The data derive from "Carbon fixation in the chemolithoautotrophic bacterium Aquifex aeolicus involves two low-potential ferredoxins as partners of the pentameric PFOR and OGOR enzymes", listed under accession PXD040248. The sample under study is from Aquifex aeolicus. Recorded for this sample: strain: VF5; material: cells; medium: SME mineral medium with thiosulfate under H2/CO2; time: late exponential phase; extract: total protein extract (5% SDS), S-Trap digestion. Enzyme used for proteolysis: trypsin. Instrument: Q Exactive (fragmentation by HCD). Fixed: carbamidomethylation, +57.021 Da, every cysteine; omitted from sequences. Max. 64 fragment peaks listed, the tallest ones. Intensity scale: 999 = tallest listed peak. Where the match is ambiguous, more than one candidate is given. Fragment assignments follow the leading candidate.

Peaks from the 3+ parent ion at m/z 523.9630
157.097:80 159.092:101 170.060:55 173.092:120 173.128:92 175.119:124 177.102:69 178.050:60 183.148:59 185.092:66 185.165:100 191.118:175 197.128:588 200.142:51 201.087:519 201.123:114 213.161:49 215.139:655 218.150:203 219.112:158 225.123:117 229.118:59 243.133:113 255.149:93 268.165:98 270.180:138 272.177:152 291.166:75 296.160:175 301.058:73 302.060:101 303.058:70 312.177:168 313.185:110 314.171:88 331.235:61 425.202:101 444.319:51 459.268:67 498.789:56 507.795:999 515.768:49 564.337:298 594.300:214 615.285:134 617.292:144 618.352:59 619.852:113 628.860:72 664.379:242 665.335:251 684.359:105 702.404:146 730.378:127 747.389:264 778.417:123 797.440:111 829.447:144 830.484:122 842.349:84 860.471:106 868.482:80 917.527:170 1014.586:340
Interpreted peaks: y2 +AK at 218.150; y3 +I at 331.235; y4 +L at 444.319; y6 +EE at 702.404; y8 +SK at 917.527; y8^2+ at 459.268; y9 +P at 1014.586; y9^2+ at 507.795; y10^2+ +L at 564.337; y11^2+ +E at 628.860; y12^2+ +A at 664.379; b2 +EL at 243.133; b3 +A at 314.171; b8 at 868.482; y2-NH3 at 201.123; y9-H2O^2+ at 498.789; y11-H2O^2+ at 619.852; b2-H2O at 225.123; b3-H2O at 296.160; b4-H2O at 425.202; a2 at 215.139; PS-CO internal at 157.097; AE-CO internal at 173.092; PS internal at 185.092; AE internal at 201.087; PSK internal at 313.185; PSKEEL internal at 684.359
Assignment: ELAELPSKEELIAK
ID confidence: firm, 99%
Modified residues: none | Monoisotopic mass: 1568.8661 Da | Error: +0.7 ppm | Bond coverage: 9 of 13 | Organism: Aquifex aeolicus | Precursor neutral mass: 1568.867 Da | Order not shown by the fragments: E1-L2, S7-K8, A13-K14